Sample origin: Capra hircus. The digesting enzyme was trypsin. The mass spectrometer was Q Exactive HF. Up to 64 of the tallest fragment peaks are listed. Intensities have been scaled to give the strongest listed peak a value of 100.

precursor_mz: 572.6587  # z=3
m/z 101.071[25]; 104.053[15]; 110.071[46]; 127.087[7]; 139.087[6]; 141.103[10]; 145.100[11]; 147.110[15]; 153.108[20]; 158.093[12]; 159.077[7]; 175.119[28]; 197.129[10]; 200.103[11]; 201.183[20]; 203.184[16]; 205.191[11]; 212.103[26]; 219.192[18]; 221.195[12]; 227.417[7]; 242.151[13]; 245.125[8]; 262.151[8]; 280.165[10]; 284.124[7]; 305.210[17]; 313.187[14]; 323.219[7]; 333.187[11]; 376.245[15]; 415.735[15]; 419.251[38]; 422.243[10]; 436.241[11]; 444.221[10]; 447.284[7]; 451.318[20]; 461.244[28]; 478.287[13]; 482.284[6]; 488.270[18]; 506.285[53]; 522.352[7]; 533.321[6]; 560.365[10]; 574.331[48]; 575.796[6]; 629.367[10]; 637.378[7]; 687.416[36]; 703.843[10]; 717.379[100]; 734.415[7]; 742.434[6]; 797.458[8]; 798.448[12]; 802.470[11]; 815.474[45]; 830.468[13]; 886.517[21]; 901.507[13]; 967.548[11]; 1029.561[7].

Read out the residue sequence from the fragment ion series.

The precursor ion (m/z 572.6587, charge 3+) has a neutral mass of 1714.954 Da.

y ladder as read from the C-terminus, with water plus a proton (19.018) as the base:
y1 175.119: +156.101 = R
y2 262.151: +87.032 = S
y3 333.187: +71.036 = A
y4 461.244: +128.057 = Q
y5 574.331: +113.087 = L/I
y6 687.416: +113.085 = L/I
y7 815.474: +128.058 = Q
y8 886.517: +71.043 = A
Step from the last y ion to MH+: 829.44 = an unresolved gap

Beginning at a proton (1.007), read the b ions from the N-terminus:
b1 419.251: +418.244 = N with the terminal +304.21
b2 506.285: +87.034 = S
b4 717.379: +211.094 = a gap that may be N + P (this step gives no order)
b5 830.468: +113.089 = L/I
b6 901.507: +71.039 = A
b7 1029.561: +128.054 = Q

These singly charged ions give only part of the sequence: (+304.21)-NS[211.094 Da]LAQLLQASR. Leu and Ile weigh the same, so both are written L.

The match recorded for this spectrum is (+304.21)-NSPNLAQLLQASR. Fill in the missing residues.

Gap 211.094 -> PN (211.096)
Whole peptide: calculated 1714.963 Da, measured 1714.954.

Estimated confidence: almost certain
Peaks accounted for:
immonium Q 101.071
y1-NH3 158.093
int. AS 159.077
y1 175.119
int. AQ 200.103
int. PN 212.103
int. QL 242.151
y2-NH3 245.125
y2 262.151
whole tag 305.210
int. LAQ 313.187
y3 333.187
b1 419.251
y4-NH3 444.221
y4 461.244
a2 478.287
b2-H2O 488.270
b2 506.285
y5 574.331
y6 687.416
b4 717.379
y7-H2O 797.458
y7-NH3 798.448
a5 802.470
y7 815.474
b5 830.468
y8 886.517
b6 901.507
b7 1029.561